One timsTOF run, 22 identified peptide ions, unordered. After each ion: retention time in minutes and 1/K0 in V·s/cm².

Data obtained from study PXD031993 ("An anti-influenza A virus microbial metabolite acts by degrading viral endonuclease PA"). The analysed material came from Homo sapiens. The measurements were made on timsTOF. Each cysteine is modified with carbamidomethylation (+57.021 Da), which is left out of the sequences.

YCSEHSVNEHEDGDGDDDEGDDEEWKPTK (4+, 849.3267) RT 14.8 min; 1/K0 = 1.007
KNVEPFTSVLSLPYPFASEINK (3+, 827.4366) RT 81.1 min; 1/K0 = 0.973
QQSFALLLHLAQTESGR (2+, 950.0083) RT 69.9 min; 1/K0 = 1.219
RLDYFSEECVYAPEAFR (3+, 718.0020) RT 58.6 min; 1/K0 = 0.910
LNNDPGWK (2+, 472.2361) RT 14.7 min; 1/K0 = 0.802
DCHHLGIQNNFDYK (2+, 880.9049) RT 28.1 min; 1/K0 = 1.102
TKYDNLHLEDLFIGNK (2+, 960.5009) RT 57.3 min; 1/K0 = 1.159
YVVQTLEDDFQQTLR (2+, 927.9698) RT 72.2 min; 1/K0 = 1.132
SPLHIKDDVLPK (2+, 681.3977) RT 28.6 min; 1/K0 = 1.028
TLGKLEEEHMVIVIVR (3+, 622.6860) RT 50.6 min; 1/K0 = 0.898
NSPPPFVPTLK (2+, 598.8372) RT 49.1 min; 1/K0 = 0.908
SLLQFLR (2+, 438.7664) RT 64.1 min; 1/K0 = 0.812
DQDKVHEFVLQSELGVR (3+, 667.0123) RT 48.2 min; 1/K0 = 0.876
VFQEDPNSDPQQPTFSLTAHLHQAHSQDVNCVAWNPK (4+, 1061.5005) RT 49.4 min; 1/K0 = 1.141
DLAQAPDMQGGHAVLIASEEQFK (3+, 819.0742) RT 55.1 min; 1/K0 = 1.067
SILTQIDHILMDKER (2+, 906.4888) RT 71.9 min; 1/K0 = 1.135
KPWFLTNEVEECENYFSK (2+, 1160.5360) RT 63.3 min; 1/K0 = 1.260
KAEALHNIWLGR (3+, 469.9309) RT 32.1 min; 1/K0 = 0.812
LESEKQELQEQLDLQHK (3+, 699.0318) RT 28.4 min; 1/K0 = 0.945
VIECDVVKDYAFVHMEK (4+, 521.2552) RT 48.6 min; 1/K0 = 0.827
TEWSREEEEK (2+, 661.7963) RT 8.1 min; 1/K0 = 0.960
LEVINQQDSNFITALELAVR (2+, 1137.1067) RT 87.8 min; 1/K0 = 1.231